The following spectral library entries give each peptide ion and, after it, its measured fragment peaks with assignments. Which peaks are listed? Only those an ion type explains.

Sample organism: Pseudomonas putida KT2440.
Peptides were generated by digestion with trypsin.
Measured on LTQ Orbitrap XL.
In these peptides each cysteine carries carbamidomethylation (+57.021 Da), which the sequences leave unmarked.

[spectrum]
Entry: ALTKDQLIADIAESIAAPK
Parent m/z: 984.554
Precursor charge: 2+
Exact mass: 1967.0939
| mass | Intensity | ion |
| ----- | ----- | ----- |
| 244.165 | 100 | y2 |
| 1085.582 | 75 | y11 |
| 1198.670 | 55 | y12 |
| 230.149 | 33 | internal TK |
| 770.441 | 32 | b7 |
| 315.203 | 28 | y3 |
| 1554.832 | 27 | y15 |
| 883.520 | 26 | b8 |
| 529.297 | 23 | b5 |
| 1311.757 | 19 | y13 |
| 1014.542 | 18 | y10 |
| 386.238 | 18 | y4 |
| 657.355 | 17 | b6 |
| 786.428 | 11 | y8 |
| 1439.793 | 10 | y14 |
| 892.491 | 5 | y17^2 |
| 899.515 | 4 | y9 |
| 185.128 | 4 | b2 |
Assignment confidence: firm

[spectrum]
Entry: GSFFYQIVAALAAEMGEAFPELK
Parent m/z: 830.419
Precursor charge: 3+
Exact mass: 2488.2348
| mass | Intensity | ion |
| ----- | ----- | ----- |
| 486.291 | 100 | y4 |
| 890.455 | 64 | y8 |
| 274.118 | 26 | b3-H2O |
| 704.398 | 24 | y6 |
| 1021.496 | 23 | y9 |
| 260.195 | 22 | y2 |
| 633.358 | 19 | y5 |
| 1084.530 | 17 | b10 |
| 292.130 | 16 | b3 |
| 1221.572 | 15 | y11 |
| 1150.526 | 14 | y10 |
| 227.100 | 12 | internal PE |
| 242.149 | 10 | internal QI |
| 201.086 | 8 | internal AE |
| 258.108 | 7 | internal GEA |
| 1292.617 | 7 | y12 |
| 833.427 | 3 | y7 |
| 340.185 | 3 | internal PEL |
| 439.199 | 3 | b4 |
Assignment confidence: firm

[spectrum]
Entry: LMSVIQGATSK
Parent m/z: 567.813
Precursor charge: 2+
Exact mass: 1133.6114
| mass | Intensity | ion |
| ----- | ----- | ----- |
| 217.137 | 100 | a2 |
| 890.492 | 86 | y9 |
| 704.393 | 42 | y7 |
| 86.097 | 37 | Imm-L/I |
| 245.132 | 26 | b2 |
| 463.252 | 25 | y5 |
| 591.307 | 24 | y6 |
| 314.155 | 12 | b3-H2O |
| 803.458 | 10 | y8 |
| 159.113 | 8 | internal SV-CO |
| 332.162 | 8 | b3 |
| 574.279 | 7 | y6-NH3 |
| 1021.538 | 5 | y10 |
| 413.220 | 4 | b4-H2O |
| 187.107 | 4 | internal SV |
| 335.192 | 3 | y3 |
| 242.150 | 2 | internal IQ |
| 104.053 | 1 | Imm-M |
| 573.292 | 1 | y6-H2O |
Assignment confidence: firm